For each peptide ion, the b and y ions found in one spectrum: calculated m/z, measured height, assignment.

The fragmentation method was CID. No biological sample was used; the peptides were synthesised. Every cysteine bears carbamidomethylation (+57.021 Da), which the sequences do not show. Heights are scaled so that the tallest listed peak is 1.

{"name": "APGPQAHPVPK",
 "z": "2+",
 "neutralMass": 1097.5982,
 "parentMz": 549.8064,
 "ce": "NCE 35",
 "mz": [169.10,226.12,244.17,323.17,330.17,343.23,378.69,388.72,428.23,437.25,451.23,465.76,476.75,514.29,522.27,577.35,648.38,659.33,756.38,776.44,855.45,873.49,930.52,952.50,1027.57],
 "RelativeIntensity": [0.02,0.16,0.42,0.01,0.01,0.01,0.01,0.01,0.07,0.11,0.03,0.53,0.03,0.32,0.04,0.05,0.04,0.15,0.01,0.01,1.00,0.04,0.09,0.01,0.01],
 "assignment": ["b2","b3","y2","b4","b7²⁺","y3","b8²⁺","y7²⁺","b9²⁺","y8²⁺","b5","y9²⁺","b10²⁺","y10²⁺","b6","y5","y6","b7","b8","y7","b9","y8","y9","b10","y10"]}

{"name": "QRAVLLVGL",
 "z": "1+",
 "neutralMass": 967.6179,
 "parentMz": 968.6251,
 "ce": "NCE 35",
 "mz": [285.17,288.19,356.20,401.28,455.27,514.36,568.36,613.43,681.44,684.47,780.51,837.53,840.57],
 "RelativeIntensity": [0.05,0.01,0.07,0.03,0.09,0.03,0.20,0.01,0.32,0.01,0.42,1.00,0.09],
 "assignment": ["b2","y3","b3","y4","b4","y5","b5","y6","b6","y7","b7","b8","y8"]}

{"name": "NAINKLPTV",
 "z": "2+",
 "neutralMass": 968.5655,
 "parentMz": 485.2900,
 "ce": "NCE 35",
 "mz": [186.09,219.13,271.16,279.19,299.17,316.19,336.21,376.23,392.75,413.21,426.75,428.27,429.27,541.31,557.37,654.39,671.41,751.45,784.49,852.49,855.53],
 "RelativeIntensity": [0.23,0.03,0.07,0.01,0.59,0.62,0.01,0.09,0.10,0.13,0.37,0.04,0.20,0.10,0.11,0.64,1.00,0.02,0.61,0.12,0.01],
 "assignment": ["b2","y2","b5²⁺","y5²⁺","b3","y3","y6²⁺","b7²⁺","y7²⁺","b4","b8²⁺","y8²⁺","y4","b5","y5","b6","y6","b7","y7","b8","y8"]}

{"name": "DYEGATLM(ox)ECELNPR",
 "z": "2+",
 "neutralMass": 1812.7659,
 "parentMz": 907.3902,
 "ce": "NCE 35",
 "mz": [272.17,279.10,386.21,408.14,459.21,465.16,499.30,536.20,589.27,628.34,637.25,639.79,675.31,703.82,750.33,768.35,788.37,849.88,897.37,917.41,1026.41,1064.45,1177.53,1186.44,1278.58,1315.48,1349.62,1406.64,1428.57,1535.68,1542.61,1639.66,1698.75],
 "RelativeIntensity": [0.40,0.02,0.56,0.04,0.01,0.03,0.18,0.12,0.02,0.20,0.12,0.04,0.02,0.14,0.17,0.33,0.38,0.04,0.17,0.38,0.15,0.80,0.46,0.08,0.61,0.15,0.07,0.16,0.55,0.02,1.00,0.02,0.01],
 "assignment": ["y2","b2","y3","b3","y7²⁺","b4","y4","b5","y9²⁺","y5","b6","y10²⁺","y11²⁺","y12²⁺","b7","y13²⁺","y6","y14²⁺","b8","y7","b9","y8","y9","b10","y10","b11","y11","y12","b12","y13","b13","b14","y14"]}

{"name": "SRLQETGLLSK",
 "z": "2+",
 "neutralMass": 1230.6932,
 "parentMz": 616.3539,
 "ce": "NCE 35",
 "mz": [234.14,244.14,347.23,357.22,358.19,374.22,386.70,438.25,443.24,460.31,485.28,494.79,499.79,517.33,543.30,572.84,715.37,747.42,772.39,875.48,885.48,988.57,998.56,1085.59],
 "RelativeIntensity": [0.30,0.05,0.17,0.05,0.01,0.01,0.02,0.02,0.08,0.05,0.18,0.01,0.03,0.08,0.09,0.01,0.09,0.06,0.17,0.03,0.67,0.13,1.00,0.35],
 "assignment": ["y2","b2","y3","b3","b6²⁺","y7²⁺","b7²⁺","y8²⁺","b8²⁺","y4","b4","y9²⁺","b9²⁺","y5","b10²⁺","y10²⁺","b6","y7","b7","y8","b8","y9","b9","b10"]}

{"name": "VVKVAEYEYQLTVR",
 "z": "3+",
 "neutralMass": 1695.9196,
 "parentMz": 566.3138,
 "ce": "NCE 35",
 "mz": [175.12,199.14,244.66,249.18,274.19,308.69,313.70,327.24,375.24,390.22,395.23,426.31,454.75,459.75,488.32,497.34,536.28,541.28,600.80,605.31,616.38,626.39,636.32,661.85,685.85,712.38,749.90,761.91,779.44,789.45,799.43,908.48,918.49,1071.55,1081.56,1200.59,1209.61],
 "RelativeIntensity": [0.06,0.08,0.02,0.01,0.18,0.06,0.01,0.05,0.73,0.40,0.05,0.04,0.05,0.41,1.00,0.12,0.20,0.43,0.06,0.59,0.64,0.19,0.02,0.50,0.08,0.19,0.41,0.06,0.42,0.14,0.03,0.05,0.47,0.01,0.13,0.01,0.04],
 "assignment": ["y1","b2","y4²⁺","b5²⁺","y2","y5²⁺","b6²⁺","b3","y3","y6²⁺","b7²⁺","b4","y7²⁺","b8²⁺","y4","b5","y8²⁺","b9²⁺","y9²⁺","b10²⁺","y5","b6","y10²⁺","b11²⁺","y11²⁺","b12²⁺","y12²⁺","b13²⁺","y6","b7","y13²⁺","y7","b8","y8","b9","y9","b10"]}

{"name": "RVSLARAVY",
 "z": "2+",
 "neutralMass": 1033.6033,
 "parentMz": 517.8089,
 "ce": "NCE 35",
 "mz": [182.08,256.18,264.17,281.15,290.17,342.22,343.21,346.71,352.19,377.74,390.22,427.27,456.29,527.33,579.32,683.43,692.41,754.47,779.44,853.54,878.51],
 "RelativeIntensity": [0.11,0.02,0.01,0.05,0.01,0.53,0.02,0.01,0.01,0.30,0.01,1.00,0.06,0.10,0.04,0.01,0.05,0.01,0.24,0.01,0.28],
 "assignment": ["y1","b2","b5²⁺","y2","y5²⁺","b6²⁺","b3","y6²⁺","y3","b7²⁺","y7²⁺","b8²⁺","b4","b5","y5","b6","y6","b7","y7","b8","y8"]}

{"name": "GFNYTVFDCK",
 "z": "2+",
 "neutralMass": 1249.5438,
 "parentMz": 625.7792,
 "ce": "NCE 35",
 "mz": [205.10,307.14,319.14,334.66,385.18,422.17,466.71,482.20,523.73,569.24,583.25,597.27,668.31,682.32,769.35,829.39,932.42,944.41,1046.46,1104.45],
 "RelativeIntensity": [0.05,0.24,0.17,0.01,0.01,0.39,0.01,0.27,0.35,0.94,0.18,0.06,0.52,0.33,1.00,0.18,0.41,0.16,0.32,0.05],
 "assignment": ["b2","y2","b3","y5²⁺","y6²⁺","y3","y7²⁺","b4","y8²⁺","y4","b5","y9²⁺","y5","b6","y6","b7","y7","b8","y8","b9"]}

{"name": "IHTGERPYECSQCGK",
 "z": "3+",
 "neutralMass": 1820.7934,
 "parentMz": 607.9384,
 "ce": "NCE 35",
 "mz": [176.60,204.13,205.11,246.62,251.15,269.63,290.13,352.20,364.16,370.15,396.21,409.22,434.67,492.22,516.20,538.26,542.26,564.73,579.26,622.28,642.78,694.36,707.30,729.83,735.81,739.29,786.33,791.42,838.35,868.33,954.48,1031.39,1083.52,1128.44,1284.55],
 "RelativeIntensity": [0.01,0.02,0.01,0.01,0.35,0.01,0.04,0.04,0.08,0.01,0.01,0.01,0.01,0.01,0.04,0.03,0.02,0.25,0.09,0.01,0.05,0.01,0.01,0.03,0.26,0.02,1.00,0.04,0.08,0.01,0.01,0.01,0.01,0.01,0.01],
 "assignment": ["b3²⁺","y2","b4²⁺","y4²⁺","b2","b5²⁺","y5²⁺","b3","y3","y6²⁺","b7²⁺","b4","y7²⁺","y4","y8²⁺","b5","b9²⁺","y9²⁺","y5","b10²⁺","y10²⁺","b6","y11²⁺","b12²⁺","y12²⁺","y6","y13²⁺","b7","b14²⁺","y7","b8","y8","b9","y9","y10"]}